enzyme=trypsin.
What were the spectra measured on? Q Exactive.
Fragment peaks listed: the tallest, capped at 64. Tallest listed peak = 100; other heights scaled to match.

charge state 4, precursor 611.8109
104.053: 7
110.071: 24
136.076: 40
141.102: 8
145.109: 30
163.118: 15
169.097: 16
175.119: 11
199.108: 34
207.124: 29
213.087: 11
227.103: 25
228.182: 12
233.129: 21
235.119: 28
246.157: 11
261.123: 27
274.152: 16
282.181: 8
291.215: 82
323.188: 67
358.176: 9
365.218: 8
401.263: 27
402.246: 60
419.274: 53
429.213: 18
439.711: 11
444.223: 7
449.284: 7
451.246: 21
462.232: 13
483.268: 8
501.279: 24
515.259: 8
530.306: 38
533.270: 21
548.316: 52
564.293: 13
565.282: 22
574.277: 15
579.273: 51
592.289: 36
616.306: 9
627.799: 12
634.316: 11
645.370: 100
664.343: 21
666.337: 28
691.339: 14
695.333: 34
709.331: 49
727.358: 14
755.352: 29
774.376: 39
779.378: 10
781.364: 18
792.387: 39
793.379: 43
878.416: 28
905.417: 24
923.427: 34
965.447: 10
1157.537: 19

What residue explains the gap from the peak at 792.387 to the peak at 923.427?
It works out to 131.040, which fits methionine (M) (residue mass 131.040).

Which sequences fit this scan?
[iTRAQ4plex]-ESTATGTMPHPYPALTPEQK[iTRAQ4plex] (0.99)

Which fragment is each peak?
104.053 -> M immonium | 110.071 -> H immonium | 136.076 -> Y immonium | 141.102 -> int(PA-28) | 145.109 -> tag ion | 169.097 -> int(PA) | 199.108 -> int(TP) | 207.124 -> int(PH-28) | 227.103 -> int(PE) | 233.129 -> int(PY-28) | 235.119 -> int(PH) | 246.157 -> a1 | 261.123 -> int(PY) | 274.152 -> b1 | 282.181 -> int(PAL) | 291.215 -> y1 | 323.188 -> y4^2+ | 358.176 -> int(PYP) | 401.263 -> y2-18 | 402.246 -> y2-17 | 419.274 -> y2 | 429.213 -> int(PYPA) | 444.223 -> b3-18 | 462.232 -> b3 | 515.259 -> b4-18 | 530.306 -> y3-18 | 533.270 -> b4 | 548.316 -> y3 | 579.273 -> b10^2+ | 592.289 -> int(PHPYP) | 616.306 -> b5-18 | 627.799 -> b11^2+ | 634.316 -> b5 | 645.370 -> y4 | 691.339 -> b6 | 709.331 -> b12^2+ | 774.376 -> b7-18 | 792.387 -> b7 | 793.379 -> b14^2+ | 905.417 -> b8-18 | 923.427 -> b8 | 1157.537 -> b10

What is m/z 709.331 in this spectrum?
At m/z 709.331: b12^2+, corresponding to the first 12 residues (ESTATGTMPHPY), charge 2+.

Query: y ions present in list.
y1, y2, y3 and y4.

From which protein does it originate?
Fructose-bisphosphate aldolase (Aldoa, A6ZI44), residues 48 to 67.